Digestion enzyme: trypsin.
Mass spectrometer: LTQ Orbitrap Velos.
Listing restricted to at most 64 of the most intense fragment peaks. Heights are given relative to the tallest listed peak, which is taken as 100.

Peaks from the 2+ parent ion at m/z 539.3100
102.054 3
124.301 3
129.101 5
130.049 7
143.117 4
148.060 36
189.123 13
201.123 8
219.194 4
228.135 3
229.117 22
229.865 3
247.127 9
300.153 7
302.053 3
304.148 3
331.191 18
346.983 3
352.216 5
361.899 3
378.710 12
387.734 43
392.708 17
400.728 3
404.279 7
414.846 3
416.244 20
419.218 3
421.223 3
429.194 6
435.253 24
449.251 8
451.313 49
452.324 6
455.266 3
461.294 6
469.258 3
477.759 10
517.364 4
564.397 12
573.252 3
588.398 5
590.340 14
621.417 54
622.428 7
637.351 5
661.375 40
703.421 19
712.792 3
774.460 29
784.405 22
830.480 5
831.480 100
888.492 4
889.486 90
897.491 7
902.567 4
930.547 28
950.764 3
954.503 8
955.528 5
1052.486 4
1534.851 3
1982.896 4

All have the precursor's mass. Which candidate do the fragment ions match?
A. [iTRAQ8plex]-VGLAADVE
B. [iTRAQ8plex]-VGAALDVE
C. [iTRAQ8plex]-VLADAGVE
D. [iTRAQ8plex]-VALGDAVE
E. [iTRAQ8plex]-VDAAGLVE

Answer: C
b and y ions that find a matching peak: 6 for A, 6 for B, 10 for C, 6 for D and 7 for E.

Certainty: near certain
What each peak is: b6 831.480, y1 148.060, b5 774.460, b7 930.547, y2-H2O 229.117, b4 703.421, y2 247.127, int. LAD 300.153, b1 404.279, y1-H2O 130.049, b3 588.398, b2 517.364, imm. E 102.054, y3 304.148